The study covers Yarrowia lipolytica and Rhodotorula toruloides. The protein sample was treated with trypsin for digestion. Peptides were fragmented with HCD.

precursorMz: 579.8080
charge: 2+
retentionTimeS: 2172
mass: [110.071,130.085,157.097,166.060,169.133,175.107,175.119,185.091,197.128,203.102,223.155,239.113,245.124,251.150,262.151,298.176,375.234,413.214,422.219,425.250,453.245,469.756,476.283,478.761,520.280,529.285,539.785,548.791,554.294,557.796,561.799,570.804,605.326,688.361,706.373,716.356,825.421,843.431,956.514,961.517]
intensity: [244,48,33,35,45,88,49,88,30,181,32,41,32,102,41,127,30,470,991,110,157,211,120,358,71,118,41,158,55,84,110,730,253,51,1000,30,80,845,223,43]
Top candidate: TTIHTETISR
Chance of being right: 0.99
Other candidates: nothing close
Molecular formula: C48H83N15O18
Theoretical neutral mass: 1157.6041 Da
Error: -2.2 ppm
Cleavages seen: 9 of 9
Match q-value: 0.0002
Ions assigned:
110.071 immonium H
175.107 a2
175.119 y1
185.091 b2-H2O
203.102 b2
223.155 internal IH-CO
239.113 internal HT
245.124 y2-NH3
251.150 internal IH
262.151 y2
298.176 b3-H2O
375.234 y3
413.214 y7-H2O++
422.219 y7++
425.250 a4
453.245 b4
469.756 y8-H2O++
476.283 y4
478.761 y8++
520.280 y9-H2O++
529.285 y9++
554.294 b5
570.804 prec-H2O++
605.326 y5
688.361 y6-H2O
706.373 y6
825.421 y7-H2O
843.431 y7
956.514 y8